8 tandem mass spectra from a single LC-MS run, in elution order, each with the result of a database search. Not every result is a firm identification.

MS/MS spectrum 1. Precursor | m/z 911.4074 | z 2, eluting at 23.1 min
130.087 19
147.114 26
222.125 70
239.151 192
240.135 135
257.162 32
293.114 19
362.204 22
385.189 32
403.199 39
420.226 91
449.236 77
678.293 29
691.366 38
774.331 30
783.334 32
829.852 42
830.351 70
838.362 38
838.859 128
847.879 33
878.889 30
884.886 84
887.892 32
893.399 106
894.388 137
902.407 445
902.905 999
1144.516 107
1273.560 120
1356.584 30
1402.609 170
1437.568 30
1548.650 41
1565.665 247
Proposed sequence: QKYEESQSELESSQK with a sodium ion in place of a proton (+21.982 Da) (unlocalised) (90%)
Peak labels: 130.087 y(1)-NH3; 147.114 y(1); 239.151 b(2)-H2O; 240.135 b(2)-NH3; 257.162 b(2); 293.114 internal YE; 362.204 y(3); 403.199 b(3)-NH3; 420.226 b(3); 449.236 y(4); 678.293 b(11)-H2O^2+; 691.366 y(6); 774.331 b(13)^2+; 783.334 y(13)^2+; 829.852 b(14)-NH3^2+; 830.351 b(14)-NH3^2+ iso1; 838.362 b(14)^2+; 893.399 b(7); 902.407 p-H2O^2+; 902.905 p-NH3^2+; 1144.516 y(10); 1273.560 y(11); 1402.609 y(12); 1548.650 y(13)-NH3; 1565.665 y(13)

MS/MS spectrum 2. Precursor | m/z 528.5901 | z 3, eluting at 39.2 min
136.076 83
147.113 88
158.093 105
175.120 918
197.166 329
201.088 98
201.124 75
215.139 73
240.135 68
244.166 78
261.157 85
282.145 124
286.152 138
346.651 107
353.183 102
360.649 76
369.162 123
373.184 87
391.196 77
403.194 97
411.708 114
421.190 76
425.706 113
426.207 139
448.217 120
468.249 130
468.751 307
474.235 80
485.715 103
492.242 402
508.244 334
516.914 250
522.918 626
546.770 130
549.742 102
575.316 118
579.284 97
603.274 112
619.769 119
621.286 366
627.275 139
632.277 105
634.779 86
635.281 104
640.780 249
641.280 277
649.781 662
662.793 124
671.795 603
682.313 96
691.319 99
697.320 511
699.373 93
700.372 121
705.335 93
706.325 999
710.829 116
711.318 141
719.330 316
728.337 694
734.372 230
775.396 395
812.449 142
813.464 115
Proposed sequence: KLAEQELIETSER and a calcium ion in place of two protons (+37.947 Da), position not fixed by the fragments (90%)
Peak labels: 158.093 y(1)-NH3; 175.120 y(1); 286.152 y(2)-H2O; 360.649 b(6)-NH3^2+; 369.162 b(6)^2+; 373.184 y(3)-H2O; 391.196 y(3); 425.706 b(7)^2+; 474.235 y(4)-H2O; 492.242 y(4); 522.918 p-NH3^3+; 546.770 b(9)^2+; 603.274 y(5)-H2O; 621.286 y(5); 627.275 y(10)-H2O^2+; 662.793 y(11)-H2O^2+; 671.795 y(11)^2+; 705.335 b(12)^2+; 719.330 y(12)-H2O^2+; 728.337 y(12)^2+; 734.372 y(6)

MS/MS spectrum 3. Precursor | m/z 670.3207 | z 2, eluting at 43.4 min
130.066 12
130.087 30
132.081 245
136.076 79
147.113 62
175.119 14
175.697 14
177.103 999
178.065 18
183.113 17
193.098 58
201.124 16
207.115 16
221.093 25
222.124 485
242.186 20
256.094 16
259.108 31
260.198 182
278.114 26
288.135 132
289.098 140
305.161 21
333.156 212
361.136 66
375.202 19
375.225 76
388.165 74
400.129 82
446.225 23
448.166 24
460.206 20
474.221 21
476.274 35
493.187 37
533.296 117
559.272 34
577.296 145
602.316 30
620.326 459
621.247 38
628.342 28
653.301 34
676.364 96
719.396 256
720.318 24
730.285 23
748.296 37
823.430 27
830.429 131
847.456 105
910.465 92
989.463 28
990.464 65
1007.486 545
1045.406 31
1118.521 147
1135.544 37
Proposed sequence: (+57.02)-FQC(+57.02)QVSGTDLK (85%)
Precursor error: +2.3 ppm
Bond coverage: 10 of 10
From protein: Titin (Ttn, A2ASS6)
Peak labels: 130.087 y(1)-NH3; 147.113 y(1); 177.103 a(1); 242.186 y(2)-H2O; 260.198 y(2); 289.098 internal QC(+57.02); 305.161 a(2); 333.156 b(2); 361.136 internal SGTD; 375.225 y(3); 388.165 internal C(+57.02)QV; 476.274 y(4); 493.187 b(3); 533.296 y(5); 559.272 y(10)-H2O^2+; 602.316 y(6)-H2O; 620.326 y(6); 621.247 b(4); 719.396 y(7); 720.318 b(5); 830.429 y(8)-NH3; 847.456 y(8); 990.464 y(9)-NH3; 1007.486 y(9); 1118.521 y(10)-NH3; 1135.544 y(10)

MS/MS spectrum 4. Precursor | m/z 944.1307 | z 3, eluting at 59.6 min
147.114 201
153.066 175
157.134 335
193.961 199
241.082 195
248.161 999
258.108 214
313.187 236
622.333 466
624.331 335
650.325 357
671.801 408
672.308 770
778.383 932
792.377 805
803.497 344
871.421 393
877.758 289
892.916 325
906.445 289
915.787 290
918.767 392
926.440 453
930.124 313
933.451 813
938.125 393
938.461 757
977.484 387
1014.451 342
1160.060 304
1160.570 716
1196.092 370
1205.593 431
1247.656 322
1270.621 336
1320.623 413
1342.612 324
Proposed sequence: ALQEAHQQALDDLQAEEDKVNTLTK with a sodium ion in place of a proton (+21.982 Da); the site is not settled (40%)
Peak labels: 147.114 y(1); 157.134 a(2); 248.161 y(2); 258.108 internal QE; 313.187 b(3); 622.333 a(6); 624.331 y(11)^2+; 650.325 b(6); 671.801 b(12)^2+; 778.383 b(7); 792.377 b(14)^2+; 803.497 y(7); 906.445 b(8); 938.125 p-H2O^3+; 938.461 p-NH3^3+; 977.484 b(9); 1014.451 b(18)^2+; 1205.593 b(11); 1247.656 y(11); 1342.612 b(12)

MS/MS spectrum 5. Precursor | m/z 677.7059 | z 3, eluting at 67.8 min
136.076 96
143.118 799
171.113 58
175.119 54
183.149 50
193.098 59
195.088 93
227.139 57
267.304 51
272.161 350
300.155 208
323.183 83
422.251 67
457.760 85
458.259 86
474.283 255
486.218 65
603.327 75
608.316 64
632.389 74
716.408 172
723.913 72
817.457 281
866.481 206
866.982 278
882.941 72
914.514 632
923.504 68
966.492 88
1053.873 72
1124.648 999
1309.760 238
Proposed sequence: (+57.02)-LEADVHGKPLPTIEWLR (85%)
Precursor error: +0.5 ppm
Bond coverage: 12 of 16
From protein: Titin (Ttn, A2ASS6)
Peak labels: 143.118 a(1); 171.113 b(1); 175.119 y(1); 195.088 internal HG; 272.161 a(2); 300.155 b(2); 323.183 internal HGK; 422.251 internal VHGK; 457.760 y(7)^2+; 458.259 y(7)^2+ iso1; 474.283 y(3); 486.218 b(4); 603.327 y(4); 716.408 y(5); 723.913 y(12)^2+; 817.457 y(6); 866.481 y(15)^2+; 866.982 y(15)^2+ iso1; 914.514 y(7); 1124.648 y(9); 1309.760 y(11)

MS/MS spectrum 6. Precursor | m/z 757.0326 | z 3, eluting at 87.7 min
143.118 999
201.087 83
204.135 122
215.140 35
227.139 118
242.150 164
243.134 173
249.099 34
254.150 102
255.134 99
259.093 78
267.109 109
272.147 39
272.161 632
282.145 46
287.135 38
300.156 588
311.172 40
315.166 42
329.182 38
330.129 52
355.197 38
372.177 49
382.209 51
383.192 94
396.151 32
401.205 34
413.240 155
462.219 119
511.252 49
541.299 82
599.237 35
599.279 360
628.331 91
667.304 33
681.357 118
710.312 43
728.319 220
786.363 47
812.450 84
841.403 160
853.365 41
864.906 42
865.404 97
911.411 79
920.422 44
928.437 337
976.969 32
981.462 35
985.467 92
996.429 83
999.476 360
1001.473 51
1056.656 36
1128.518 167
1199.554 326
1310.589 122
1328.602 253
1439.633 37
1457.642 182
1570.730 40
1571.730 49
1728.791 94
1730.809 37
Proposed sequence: (+57.02)-LELQSALEEAEASLEHEEGK (70%)
Peak labels: 143.118 a(1); 201.087 internal EA; 204.135 y(2); 215.140 internal EL-CO; 242.150 internal LQ; 243.134 internal EL; 249.099 internal EH-H2O; 259.093 internal EE; 267.109 internal EH; 272.161 a(2); 282.145 b(2)-H2O; 287.135 internal QSA; 300.156 b(2); 311.172 internal LQS-H2O; 315.166 y(3)-H2O; 329.182 internal LQS; 330.129 internal EEA; 372.177 internal LEE; 396.151 internal EHE; 401.205 internal SALE; 413.240 b(3); 462.219 y(4); 541.299 b(4); 599.279 y(5); 628.331 b(5); 681.357 b(6)-H2O; 710.312 y(6)-H2O; 728.319 y(6); 812.450 b(7); 841.403 y(7); 864.906 y(16)^2+; 911.411 y(8)-NH3; 920.422 y(17)-NH3^2+; 928.437 y(8); 981.462 y(9)-H2O; 985.467 y(18)^2+; 999.476 y(9); 1128.518 y(10); 1199.554 y(11); 1310.589 y(12)-H2O; 1328.602 y(12); 1439.633 y(13)-H2O; 1457.642 y(13); 1570.730 y(14); 1571.730 y(14) iso1; 1728.791 y(16)

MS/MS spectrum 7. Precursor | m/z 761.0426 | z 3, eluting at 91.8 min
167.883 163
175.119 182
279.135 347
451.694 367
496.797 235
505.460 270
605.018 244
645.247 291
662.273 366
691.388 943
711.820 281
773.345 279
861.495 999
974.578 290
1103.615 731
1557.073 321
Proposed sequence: (+27.99)-SERDEKEFEELVAFIQQR (35%)
Peak labels: 175.119 y(1); 451.694 b(7)^2+; 645.247 b(5); 691.388 y(5); 773.345 b(6); 861.495 y(7); 974.578 y(8); 1103.615 y(9)

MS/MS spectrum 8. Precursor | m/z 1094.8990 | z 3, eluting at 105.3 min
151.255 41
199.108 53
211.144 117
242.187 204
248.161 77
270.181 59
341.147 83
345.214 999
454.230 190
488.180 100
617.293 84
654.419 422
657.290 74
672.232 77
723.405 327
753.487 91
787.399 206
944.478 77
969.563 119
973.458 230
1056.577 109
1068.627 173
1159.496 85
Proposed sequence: (+57.02)-VLPENIYGIGEPC(+57.02)ETSDAVLVSEVPLVPTK (40%)
Peak labels: 199.108 internal PT; 211.144 internal LP; 242.187 a(2); 248.161 y(2); 270.181 b(2); 341.147 internal PEN; 345.214 y(3); 454.230 internal LPEN; 488.180 internal PC(+57.02)ET; 617.293 internal PENIY; 654.419 y(6); 723.405 b(6); 753.487 y(7); 969.563 y(9); 1056.577 b(9); 1068.627 y(10)

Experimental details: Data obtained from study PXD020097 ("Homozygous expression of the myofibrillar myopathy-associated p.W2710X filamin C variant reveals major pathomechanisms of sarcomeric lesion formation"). The sample was sourced from Mus musculus. Sample conditions: material: soleus muscle fiber sarcoplasm, laser-microdissected; extract: tryptic digest. Cleavage enzyme: trypsin. Which instrument? Q Exactive.